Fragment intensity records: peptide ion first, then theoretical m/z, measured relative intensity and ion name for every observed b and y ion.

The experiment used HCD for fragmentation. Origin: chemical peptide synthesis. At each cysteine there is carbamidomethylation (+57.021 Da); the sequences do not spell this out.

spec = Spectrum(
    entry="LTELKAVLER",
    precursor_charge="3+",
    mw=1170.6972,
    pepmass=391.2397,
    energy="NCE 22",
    mz=[175.119,215.139,293.184,294.179,304.162,344.182,358.227,414.769,417.246,479.290,516.314,529.814,585.361,587.351,656.398,715.446,755.466,828.530],
    intensity=[7,17,1,3,4,3,9,17,17,34,8,100,4,18,1,8,1,3],
    ann=["y1","b2","b5²⁺","y5²⁺","y2","b3","y6²⁺","y7²⁺","y3","y8²⁺","y4","y9²⁺","b5","y5","b6","y6","b7","y7"]
)

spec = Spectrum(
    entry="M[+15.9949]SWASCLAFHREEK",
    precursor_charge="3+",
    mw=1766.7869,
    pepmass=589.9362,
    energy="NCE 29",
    mz=[147.113,235.075,421.154,515.277,595.293,638.809,674.327,698.358,767.367,810.883,845.426,1029.548],
    intensity=[20,16,5,8,16,52,100,18,56,31,19,6],
    ann=["y1","b2","b3","y8²⁺","y9²⁺","y10²⁺","y11²⁺","y5","y12²⁺","y13²⁺","y6","y8"]
)

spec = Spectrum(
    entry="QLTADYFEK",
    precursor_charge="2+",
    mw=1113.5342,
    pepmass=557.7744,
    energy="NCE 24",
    mz=[147.113,242.150,276.155,343.198,423.224,437.203,586.287,701.314,772.351,873.399,986.483],
    intensity=[14,19,10,2,13,34,31,57,51,100,7],
    ann=["y1","b2","y2","b3","y3","y7²⁺","y4","y5","y6","y7","y8"]
)

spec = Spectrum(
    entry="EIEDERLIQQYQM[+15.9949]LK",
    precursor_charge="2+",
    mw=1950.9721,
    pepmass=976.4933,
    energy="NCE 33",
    mz=[147.113,243.134,260.197,407.232,535.291,563.791,627.820,668.874,698.354,709.352,733.395,772.347,773.381,790.909,826.413,846.898,855.430,885.431,911.972,954.471,998.515,1126.574,1180.639,1254.632,1417.696,1545.754,1692.790],
    intensity=[66,22,66,51,13,8,30,12,26,16,89,31,17,9,10,19,15,35,37,26,100,95,10,82,65,73,16],
    ann=["y1","b2","y2","y3","y4","b9²⁺","b10²⁺","y10²⁺","y5","b11²⁺","y11²⁺","b6","b12²⁺","y12²⁺","y6","b13²⁺","y13²⁺","b7","y14²⁺","y7","b8","b9","y9","b10","b11","b12","b13"]
)

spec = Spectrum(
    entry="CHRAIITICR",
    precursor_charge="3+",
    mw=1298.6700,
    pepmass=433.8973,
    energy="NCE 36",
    mz=[175.119,224.620,227.603,263.121,298.097,319.663,335.150,448.234,454.198,501.797,525.235,549.281,570.327,638.319,662.365,751.403,775.449,846.487],
    intensity=[44,2,37,25,12,13,31,32,27,11,38,100,11,36,30,6,2,5],
    ann=["y1","y3²⁺","b3²⁺","b4²⁺","b2","b5²⁺","y2","y3","b3","y8²⁺","b4","y4","y9²⁺","b5","y5","b6","y6","y7"]
)

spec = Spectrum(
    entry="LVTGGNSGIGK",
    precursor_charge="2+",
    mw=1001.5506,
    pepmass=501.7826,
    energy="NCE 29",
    mz=[147.113,204.134,213.160,314.207,317.218,374.240,395.706,445.241,461.272,575.315,632.336,686.347,689.358,790.405,889.474],
    intensity=[2,6,36,4,1,2,15,2,2,2,7,1,20,100,5],
    ann=["y1","y2","b2","b3","y3","y4","y9²⁺","y10²⁺","y5","y6","y7","b8","y8","y9","y10"]
)

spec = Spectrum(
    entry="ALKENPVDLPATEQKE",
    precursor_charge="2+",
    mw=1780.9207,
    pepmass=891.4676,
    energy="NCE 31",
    mz=[148.060,185.128,276.155,313.223,404.214,434.232,442.266,533.257,556.309,613.817,634.304,653.362,670.838,689.864,705.341,752.430,799.407,802.394,817.941,855.949,867.457,915.478,980.541,1030.505,1077.594,1129.573,1148.631,1226.626,1249.679,1340.669,1378.721,1469.712,1506.780,1597.807],
    intensity=[1,8,41,13,17,2,50,10,47,1,19,6,1,1,7,10,14,100,1,1,22,37,23,16,1,6,4,49,3,15,5,10,4,2],
    ann=["y1","b2","y2","b3","y3","b8²⁺","b4","y4","b5","y11²⁺","y5","b6","y12²⁺","b13²⁺","y6","b7","y14²⁺","y7","b15²⁺","y15²⁺","b8","y8","b9","y9","b10","y10","b11","y11","b12","y12","b13","y13","b14","y14"]
)

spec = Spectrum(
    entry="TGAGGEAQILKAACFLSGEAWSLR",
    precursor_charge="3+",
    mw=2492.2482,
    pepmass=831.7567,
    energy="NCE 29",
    mz=[159.076,175.119,230.114,287.135,288.203,375.235,473.199,549.301,561.314,632.352,664.835,672.295,761.394,785.379,794.911,798.404,818.416,854.946,898.463,905.448,911.488,975.517,1011.035,1018.532,1075.557,1104.068,1132.578,1165.600,1168.632,1396.668,1467.705],
    intensity=[41,26,17,7,6,13,10,12,19,22,13,13,18,15,8,21,49,17,13,100,16,17,29,37,8,9,28,26,20,10,13],
    ann=["b2","y1","b3","b4","y2","y3","b6","b12²⁺","y4","y5","b14²⁺","b8","y6","b9","b16²⁺","y14²⁺","y7","y15²⁺","b10","y8","y16²⁺","y17²⁺","y18²⁺","y9","y19²⁺","y20²⁺","y21²⁺","y10","b13","y12","y13"]
)

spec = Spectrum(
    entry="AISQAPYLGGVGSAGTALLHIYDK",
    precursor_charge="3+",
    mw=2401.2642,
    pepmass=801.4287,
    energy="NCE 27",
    mz=[147.113,185.128,262.140,272.160,338.177,394.719,400.219,425.203,451.261,471.256,486.779,537.303,538.287,565.814,568.309,601.332,644.848,673.359,675.346,722.893,731.372,751.404,779.915,788.430,836.457,844.456,901.514,917.989,958.499,966.515,972.551,989.541,1002.033,1057.568,1066.063,1073.599,1109.579,1114.589,1130.620,1201.658,1288.690,1329.680,1345.711,1444.779,1501.801,1558.822,1671.906,1834.970,1932.023],
    intensity=[1,19,2,4,1,1,7,7,1,22,1,1,4,1,1,1,1,3,7,1,2,2,13,3,9,1,2,4,4,100,2,1,24,2,2,1,14,1,5,2,1,1,6,1,1,3,1,1,1],
    ann=["y1","b2","y2","b3","y5²⁺","y6²⁺","b4","y3","y7²⁺","b5","y8²⁺","y9²⁺","y4","y10²⁺","b6","y11²⁺","y12²⁺","y13²⁺","y5","y14²⁺","b7","y15²⁺","y16²⁺","y6","y17²⁺","b8","y7","y18²⁺","b10","y19²⁺","y8","b21²⁺","y20²⁺","b11","y21²⁺","y9","y22²⁺","b12","y10","y11","y12","b15","y13","y14","y15","y16","y17","y18","y19"]
)

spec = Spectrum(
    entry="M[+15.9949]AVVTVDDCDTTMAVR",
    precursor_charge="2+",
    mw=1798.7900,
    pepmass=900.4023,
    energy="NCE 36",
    mz=[175.119,219.080,318.148,345.224,678.360,953.418,1068.445,1183.472,1282.540,1383.588,1482.656],
    intensity=[39,70,100,6,31,28,29,35,19,38,19],
    ann=["y1","b2","b3","y3","y6","y8","y9","y10","y11","y12","y13"]
)

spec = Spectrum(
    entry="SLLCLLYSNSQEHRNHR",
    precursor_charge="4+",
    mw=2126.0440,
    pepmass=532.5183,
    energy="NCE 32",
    mz=[175.119,201.123,312.178,314.207,360.194,393.190,422.201,424.715,426.221,474.238,476.556,488.745,514.250,551.945,587.322,589.282,605.289,605.965,632.798,642.983,700.406,714.330,719.381,770.872,827.414,907.429],
    intensity=[11,21,2,5,5,1,2,2,2,7,4,5,3,2,8,21,4,2,72,2,3,100,2,51,38,9],
    ann=["y1","b2","y2","b3","y5²⁺","y9³⁺","y10³⁺","y6²⁺","y3","b4","y11³⁺","y7²⁺","y12³⁺","y13³⁺","b5","y9²⁺","y14³⁺","b15³⁺","y10²⁺","y15³⁺","b6","y11²⁺","y5","y12²⁺","y13²⁺","y14²⁺"]
)

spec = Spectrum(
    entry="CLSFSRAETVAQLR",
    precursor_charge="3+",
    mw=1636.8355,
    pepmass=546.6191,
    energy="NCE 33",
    mz=[175.119,274.122,288.203,361.154,376.181,416.262,487.299,522.301,565.817,586.367,639.352,682.868,687.415,739.410,816.457,887.495,1052.483],
    intensity=[7,6,2,2,1,2,8,1,8,3,13,100,4,11,1,2,1],
    ann=["y1","b2","y2","b3","b6²⁺","y3","y4","y9²⁺","y10²⁺","y5","y11²⁺","y12²⁺","y6","y13²⁺","y7","y8","b9"]
)

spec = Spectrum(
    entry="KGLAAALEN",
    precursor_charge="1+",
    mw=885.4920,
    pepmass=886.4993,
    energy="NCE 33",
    mz=[133.061,186.124,262.103,299.208,370.245,375.187,441.282,446.225,512.319,517.262,588.299,625.403,701.383,754.446,758.404],
    intensity=[6,4,8,28,66,6,84,2,100,4,3,69,1,48,2],
    ann=["y1","b2","y2","b3","b4","y3","b5","y4","b6","y5","y6","b7","y7","b8","y8"]
)

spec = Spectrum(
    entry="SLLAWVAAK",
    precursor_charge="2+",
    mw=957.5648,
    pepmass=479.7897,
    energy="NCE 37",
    mz=[147.113,201.123,218.150,287.671,289.187,314.207,385.245,388.255,574.335,645.372,758.456],
    intensity=[26,100,34,1,84,15,1,47,46,61,44],
    ann=["y1","b2","y2","y5²⁺","y3","b3","b4","y4","y5","y6","y7"]
)